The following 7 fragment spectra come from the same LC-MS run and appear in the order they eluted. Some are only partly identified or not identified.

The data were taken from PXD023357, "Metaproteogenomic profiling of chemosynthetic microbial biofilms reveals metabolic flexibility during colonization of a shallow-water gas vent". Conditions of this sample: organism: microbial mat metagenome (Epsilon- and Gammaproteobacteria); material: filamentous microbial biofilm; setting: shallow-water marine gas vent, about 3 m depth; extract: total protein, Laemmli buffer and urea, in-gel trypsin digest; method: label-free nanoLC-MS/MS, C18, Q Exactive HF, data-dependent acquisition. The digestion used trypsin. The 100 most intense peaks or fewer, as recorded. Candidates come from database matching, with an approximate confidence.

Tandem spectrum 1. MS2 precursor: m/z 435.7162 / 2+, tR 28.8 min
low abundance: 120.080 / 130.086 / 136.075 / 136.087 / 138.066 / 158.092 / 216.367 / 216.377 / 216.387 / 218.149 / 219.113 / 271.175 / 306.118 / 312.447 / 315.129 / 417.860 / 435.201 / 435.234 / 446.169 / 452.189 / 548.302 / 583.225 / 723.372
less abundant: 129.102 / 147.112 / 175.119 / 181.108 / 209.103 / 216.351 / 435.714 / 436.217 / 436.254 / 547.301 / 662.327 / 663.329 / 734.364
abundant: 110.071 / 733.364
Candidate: HADQMIR
Estimated confidence: 0.50
Next best: HADQMLR - 0.50
Peak assignments (first sequence):
mz,ion
175.12,y1
547.30,y4
662.33,y5
733.36,y6
209.10,b2
452.19,b4
583.23,b5
158.09,y1-NH3
271.18,y2-NH3
306.12,b3-H2O
181.11,a2
435.71,parent++
315.13,ADQ internal
446.17,ADQM internal
110.07,H immonium
436.22,parent++ 13C
548.30,y4 13C
663.33,y5 13C
734.36,y6 13C

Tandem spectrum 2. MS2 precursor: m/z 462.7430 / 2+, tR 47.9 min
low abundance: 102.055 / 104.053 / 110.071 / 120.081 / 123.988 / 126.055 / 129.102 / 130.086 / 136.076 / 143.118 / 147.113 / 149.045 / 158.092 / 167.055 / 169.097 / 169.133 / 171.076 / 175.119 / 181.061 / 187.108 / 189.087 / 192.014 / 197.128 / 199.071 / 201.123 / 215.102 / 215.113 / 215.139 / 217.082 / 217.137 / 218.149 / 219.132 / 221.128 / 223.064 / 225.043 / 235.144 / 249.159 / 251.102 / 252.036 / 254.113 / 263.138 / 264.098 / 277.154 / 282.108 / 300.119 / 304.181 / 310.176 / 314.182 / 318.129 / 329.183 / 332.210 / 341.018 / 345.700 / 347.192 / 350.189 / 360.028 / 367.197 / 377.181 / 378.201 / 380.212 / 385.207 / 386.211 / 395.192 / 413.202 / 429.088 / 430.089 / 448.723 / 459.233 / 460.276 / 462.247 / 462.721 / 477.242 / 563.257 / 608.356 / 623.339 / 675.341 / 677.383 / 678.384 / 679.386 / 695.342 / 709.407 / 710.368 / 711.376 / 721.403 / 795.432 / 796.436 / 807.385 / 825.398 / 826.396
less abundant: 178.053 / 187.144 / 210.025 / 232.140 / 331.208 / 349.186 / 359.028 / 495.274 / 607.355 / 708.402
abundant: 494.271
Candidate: ESTIYVGR
Estimated confidence: 0.99
Error: +0.2 ppm
Peak assignments:
mz,ion
175.12,y1
232.14,y2
331.21,y3
494.27,y4
607.36,y5
304.18,y5++
708.40,y6
795.43,y7
217.08,b2
318.13,b3
158.09,y1-NH3
215.11,y2-NH3
314.18,y3-NH3
477.24,y4-NH3
345.70,y6-H2O++
199.07,b2-H2O
300.12,b3-H2O
413.20,b4-H2O
102.06,a1
189.09,a2
187.14,TI-CO internal
197.13,TI-H2O internal
215.14,TI internal
235.14,YV-CO internal
249.16,IY-CO internal
263.14,YV internal
277.15,IY internal
378.20,TIY internal
136.08,Y immonium
332.21,y3 13C
495.27,y4 13C
608.36,y5 13C
709.41,y6 13C
796.44,y7 13C

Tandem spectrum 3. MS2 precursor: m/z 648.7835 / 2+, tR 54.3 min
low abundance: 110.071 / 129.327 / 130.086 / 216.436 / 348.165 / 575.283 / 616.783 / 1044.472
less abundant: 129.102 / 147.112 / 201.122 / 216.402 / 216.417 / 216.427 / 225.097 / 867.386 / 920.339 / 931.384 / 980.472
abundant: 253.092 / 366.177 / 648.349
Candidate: DHLYEM[Oxidation]DVMK
Estimated confidence: 0.85
Error: -0.1 ppm
Peak assignments:
mz,ion
147.11,y1
931.38,y7
1044.47,y8
253.09,b2
366.18,b3
920.34,b7
129.10,y1-H2O
130.09,y1-NH3
575.28,y5-CH4SO
867.39,y7-CH4SO
980.47,y8-CH4SO
348.17,b3-H2O
225.10,a2
616.78,parent-CH4SO++
110.07,H immonium

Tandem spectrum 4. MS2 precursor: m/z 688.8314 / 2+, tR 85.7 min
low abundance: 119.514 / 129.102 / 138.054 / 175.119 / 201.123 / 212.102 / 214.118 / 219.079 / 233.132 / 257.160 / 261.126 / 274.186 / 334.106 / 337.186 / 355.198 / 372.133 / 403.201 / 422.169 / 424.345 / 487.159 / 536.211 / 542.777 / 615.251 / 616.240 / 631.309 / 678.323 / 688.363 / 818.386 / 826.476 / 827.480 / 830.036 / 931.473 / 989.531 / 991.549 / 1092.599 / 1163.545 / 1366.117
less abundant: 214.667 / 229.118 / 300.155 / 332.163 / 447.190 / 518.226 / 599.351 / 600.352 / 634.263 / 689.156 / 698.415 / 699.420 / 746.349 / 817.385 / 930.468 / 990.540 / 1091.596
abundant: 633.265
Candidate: LDAM[Oxidation]IAIPNC[Carbamidomethyl]DK
Estimated confidence: 0.99
Error: +0.5 ppm
Peak assignments:
mz,ion
422.17,y3
536.21,y4
633.27,y5
746.35,y6
817.39,y7
930.47,y8
229.12,b2
300.16,b3
447.19,b4
631.31,b6
129.10,y1-H2O
615.25,y5-H2O
616.24,y5-NH3
201.12,a2
212.10,PN internal
219.08,AM[Oxidation] internal
233.13,M[Oxidation]I-CO internal
261.13,M[Oxidation]I internal
332.16,AM[Oxidation]I internal
334.11,DAM[Oxidation] internal
372.13,PNC[Carbamidomethyl] internal
403.20,AM[Oxidation]IA internal
487.16,PNC[Carbamidomethyl]D internal
634.26,y5 13C
818.39,y7 13C
931.47,y8 13C
Likely interfering peptide: VGGATYQVPVEVR (2+), giving y1 175.12, b3 214.12, y2 274.19, y5 599.35, y6 698.42, y7 826.48

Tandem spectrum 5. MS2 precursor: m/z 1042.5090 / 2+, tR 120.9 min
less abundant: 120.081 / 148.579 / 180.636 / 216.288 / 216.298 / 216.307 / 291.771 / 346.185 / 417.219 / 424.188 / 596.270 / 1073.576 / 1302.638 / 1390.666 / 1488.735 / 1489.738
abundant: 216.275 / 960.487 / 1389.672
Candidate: TAFEFVSDNIGSQSAIAGGGR
Estimated confidence: 0.90
Error: +3.1 ppm
Peak assignments:
mz,ion
346.19,y4
417.22,y5
960.49,y11
1073.58,y12
1302.64,y14
1389.67,y15
1488.74,y16
596.27,b5
424.19,FEF internal
120.08,F immonium
1390.67,y15 13C
1489.74,y16 13C

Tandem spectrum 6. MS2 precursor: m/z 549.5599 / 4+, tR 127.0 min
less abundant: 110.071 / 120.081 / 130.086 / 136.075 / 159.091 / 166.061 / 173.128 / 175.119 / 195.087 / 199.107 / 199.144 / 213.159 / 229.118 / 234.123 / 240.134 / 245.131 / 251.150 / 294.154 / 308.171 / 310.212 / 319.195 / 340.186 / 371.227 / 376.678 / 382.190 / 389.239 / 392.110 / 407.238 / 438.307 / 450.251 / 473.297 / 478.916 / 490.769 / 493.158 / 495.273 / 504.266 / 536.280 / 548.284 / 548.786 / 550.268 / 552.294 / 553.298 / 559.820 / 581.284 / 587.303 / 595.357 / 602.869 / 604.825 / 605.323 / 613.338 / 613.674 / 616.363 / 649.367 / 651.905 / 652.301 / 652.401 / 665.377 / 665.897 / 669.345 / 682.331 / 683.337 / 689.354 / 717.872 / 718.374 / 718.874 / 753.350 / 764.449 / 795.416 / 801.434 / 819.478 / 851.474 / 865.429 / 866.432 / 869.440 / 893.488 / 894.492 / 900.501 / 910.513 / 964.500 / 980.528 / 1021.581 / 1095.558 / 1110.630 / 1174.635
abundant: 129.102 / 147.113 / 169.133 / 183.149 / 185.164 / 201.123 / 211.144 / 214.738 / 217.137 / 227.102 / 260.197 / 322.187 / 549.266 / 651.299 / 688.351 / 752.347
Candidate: LMIHGLVEKPIVLTM[Oxidation]DELK
Estimated confidence: 0.99
Error: -0.0 ppm
Peak assignments:
mz,ion
147.11,y1
260.20,y2
389.24,y3
504.27,y4
651.30,y5
752.35,y6
376.68,y6++
865.43,y7
964.50,y8
1174.64,y10
613.34,y16+++
245.13,b2
495.27,b4
552.29,b5
665.38,b6
764.45,b7
893.49,b8
1021.58,b9
559.82,b10++
616.36,b11++
665.90,b12++
129.10,y1-H2O
130.09,y1-NH3
371.23,y3-H2O
587.30,y5-CH4SO
688.35,y6-CH4SO
801.43,y7-CH4SO
900.50,y8-CH4SO
1110.63,y10-CH4SO
217.14,a2
308.17,IHG internal
310.21,PIV internal
382.19,MIH internal
392.11,M[Oxidation]DE internal
407.24,HGLV internal
438.31,KPIV internal
493.16,TM[Oxidation]DE internal
110.07,H immonium
553.30,b5 13C
613.67,y16+++ 13C
652.30,y5 13C
689.35,y6-CH4SO 13C
753.35,y6 13C
866.43,y7 13C
894.49,b8 13C

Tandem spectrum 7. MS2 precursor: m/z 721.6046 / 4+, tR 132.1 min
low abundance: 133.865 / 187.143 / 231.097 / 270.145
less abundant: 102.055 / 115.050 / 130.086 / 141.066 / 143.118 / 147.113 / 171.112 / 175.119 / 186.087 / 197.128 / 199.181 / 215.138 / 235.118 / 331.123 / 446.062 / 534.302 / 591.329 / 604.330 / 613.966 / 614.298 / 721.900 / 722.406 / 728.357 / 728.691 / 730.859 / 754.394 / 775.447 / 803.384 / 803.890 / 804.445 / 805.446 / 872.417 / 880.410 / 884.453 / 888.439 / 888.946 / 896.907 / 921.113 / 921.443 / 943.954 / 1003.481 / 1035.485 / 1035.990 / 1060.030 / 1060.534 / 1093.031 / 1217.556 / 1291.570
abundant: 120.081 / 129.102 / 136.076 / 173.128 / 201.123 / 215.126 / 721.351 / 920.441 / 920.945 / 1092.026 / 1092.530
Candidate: GGADSLSILTEPHFFQGDKEYLGM[Oxidation]VR
Estimated confidence: 0.90
Error: -0.6 ppm
Peak assignments:
mz,ion
175.12,y1
591.33,y5
754.39,y6
803.38,y13++
920.44,y15++
613.97,y15+++
1035.49,y17++
1092.03,y18++
728.36,y18+++
115.05,b2
186.09,b3
1060.03,y18-CH4SO++
331.12,GADS internal
102.06,E immonium
120.08,F immonium
136.08,Y immonium
614.30,y15+++ 13C
728.69,y18+++ 13C
803.89,y13++ 13C
920.95,y15++ 13C
921.44,y15++ 13C2
1035.99,y17++ 13C
1060.53,y18-CH4SO++ 13C
1092.53,y18++ 13C
1093.03,y18++ 13C2